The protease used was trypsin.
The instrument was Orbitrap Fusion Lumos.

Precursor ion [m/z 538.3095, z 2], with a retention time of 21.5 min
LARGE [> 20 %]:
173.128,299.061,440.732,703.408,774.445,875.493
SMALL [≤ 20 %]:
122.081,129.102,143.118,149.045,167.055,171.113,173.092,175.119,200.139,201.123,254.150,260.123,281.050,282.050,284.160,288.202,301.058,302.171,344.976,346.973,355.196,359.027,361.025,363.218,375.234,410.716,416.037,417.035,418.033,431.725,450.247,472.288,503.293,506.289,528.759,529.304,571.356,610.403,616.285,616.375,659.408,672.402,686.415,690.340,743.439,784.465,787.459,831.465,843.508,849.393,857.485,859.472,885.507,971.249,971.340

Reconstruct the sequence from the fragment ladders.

Charge 2+ and m/z 538.3095 put the neutral mass of the precursor at 1074.604 Da.

Series: y; read from: C-terminus; start: water plus a proton (19.018):
y1 175.119: +156.101 = R
y2 288.202: +113.083 = L/I
y3 375.234: +87.032 = S
y4 503.293: +128.059 = Q
y5 616.375: +113.082 = L/I
y6 703.408: +87.033 = S
y7 774.445: +71.037 = A
y8 875.493: +101.048 = T
Between the last y ion and the whole peptide (MH+): 200.12 = tentatively L/I + S, or T + V, order unknown

We read the b series from the N-terminus, starting from a proton (1.007):
b2 201.123: +200.116 = tentatively L/I + S, or T + V, order unknown
b3 302.171: +101.048 = T

What the steps support is [gap 200.116]TASLQSLR; they leave the rest open. Each L may be isoleucine.

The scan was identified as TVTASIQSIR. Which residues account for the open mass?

The gap of 200.116 is TV, calculated 200.116.
The peptide's calculated mass is 1074.603 Da.

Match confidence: 0.99
Marked peaks: [(173.092, "int TA"), (173.128, "a2+"), (175.119, "y1+"), (201.123, "b2+"), (260.123, "int TAS"), (284.160, "b3-H2O+"), (288.202, "y2+"), (302.171, "b3+"), (355.196, "b4-H2O+"), (375.234, "y3+"), (503.293, "y4+"), (529.304, "precursor-H2O++"), (616.375, "y5+"), (703.408, "y6+"), (774.445, "y7+"), (857.485, "y8-H2O+"), (875.493, "y8+")]